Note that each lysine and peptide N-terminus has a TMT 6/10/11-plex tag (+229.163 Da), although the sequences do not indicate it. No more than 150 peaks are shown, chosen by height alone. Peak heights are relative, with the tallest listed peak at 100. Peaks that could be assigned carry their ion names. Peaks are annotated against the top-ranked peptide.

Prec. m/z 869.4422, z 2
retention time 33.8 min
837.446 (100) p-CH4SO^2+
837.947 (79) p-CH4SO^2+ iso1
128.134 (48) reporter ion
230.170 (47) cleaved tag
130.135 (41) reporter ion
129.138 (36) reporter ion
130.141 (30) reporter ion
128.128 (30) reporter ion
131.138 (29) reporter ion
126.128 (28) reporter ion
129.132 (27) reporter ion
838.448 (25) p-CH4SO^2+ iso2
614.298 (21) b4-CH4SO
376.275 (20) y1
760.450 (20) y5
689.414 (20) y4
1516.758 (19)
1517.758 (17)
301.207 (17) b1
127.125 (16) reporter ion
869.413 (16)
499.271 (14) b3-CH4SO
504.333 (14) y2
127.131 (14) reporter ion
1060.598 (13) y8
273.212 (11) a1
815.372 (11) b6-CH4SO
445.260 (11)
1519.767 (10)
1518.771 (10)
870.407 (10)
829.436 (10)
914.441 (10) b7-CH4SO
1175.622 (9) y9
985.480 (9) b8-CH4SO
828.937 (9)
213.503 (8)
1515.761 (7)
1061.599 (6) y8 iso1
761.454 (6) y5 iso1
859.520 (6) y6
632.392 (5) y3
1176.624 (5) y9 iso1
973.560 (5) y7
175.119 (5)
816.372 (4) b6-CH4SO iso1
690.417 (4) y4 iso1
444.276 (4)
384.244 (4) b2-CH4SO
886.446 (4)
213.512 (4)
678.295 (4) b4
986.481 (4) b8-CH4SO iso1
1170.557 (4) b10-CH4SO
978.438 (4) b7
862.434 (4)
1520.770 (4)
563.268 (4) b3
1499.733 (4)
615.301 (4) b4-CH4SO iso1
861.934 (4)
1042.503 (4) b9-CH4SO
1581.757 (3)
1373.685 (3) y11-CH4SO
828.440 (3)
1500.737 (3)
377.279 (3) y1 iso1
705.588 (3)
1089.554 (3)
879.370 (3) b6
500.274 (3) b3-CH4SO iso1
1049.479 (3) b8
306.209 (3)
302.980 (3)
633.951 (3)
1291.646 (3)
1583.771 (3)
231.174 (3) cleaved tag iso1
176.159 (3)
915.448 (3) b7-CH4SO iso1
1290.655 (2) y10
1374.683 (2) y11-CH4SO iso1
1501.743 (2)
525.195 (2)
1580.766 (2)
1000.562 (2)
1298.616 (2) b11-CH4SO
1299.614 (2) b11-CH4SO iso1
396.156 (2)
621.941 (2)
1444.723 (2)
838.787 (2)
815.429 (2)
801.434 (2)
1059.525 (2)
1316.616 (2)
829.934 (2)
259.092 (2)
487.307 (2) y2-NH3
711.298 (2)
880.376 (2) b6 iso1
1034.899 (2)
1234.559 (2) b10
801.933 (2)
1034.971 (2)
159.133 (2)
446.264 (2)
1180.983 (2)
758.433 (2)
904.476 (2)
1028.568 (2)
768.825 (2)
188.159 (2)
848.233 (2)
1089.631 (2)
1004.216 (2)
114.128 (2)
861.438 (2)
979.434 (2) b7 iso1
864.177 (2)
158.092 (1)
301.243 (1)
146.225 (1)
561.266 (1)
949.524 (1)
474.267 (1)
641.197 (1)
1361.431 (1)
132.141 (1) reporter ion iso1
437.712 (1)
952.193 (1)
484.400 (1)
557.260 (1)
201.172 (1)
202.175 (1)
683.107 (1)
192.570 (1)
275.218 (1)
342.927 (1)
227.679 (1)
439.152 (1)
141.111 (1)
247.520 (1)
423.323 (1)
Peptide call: AM(ox)DDSNVAGQQK [99%]
Modifications: oxidation on M2 | Formula: C65[13C]8H122N18[15N]2O26S | Calculated mass: 1736.8769 Da | Error: -4.1 ppm | Intensity explained: 75% | Backbone bonds with an ion: 11 of 11 | Species: Equus caballus | Observed mass: 1736.870 Da

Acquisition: Sample species: Equus caballus. Digestion: trypsin. The mass spectrometer was Q Exactive HF.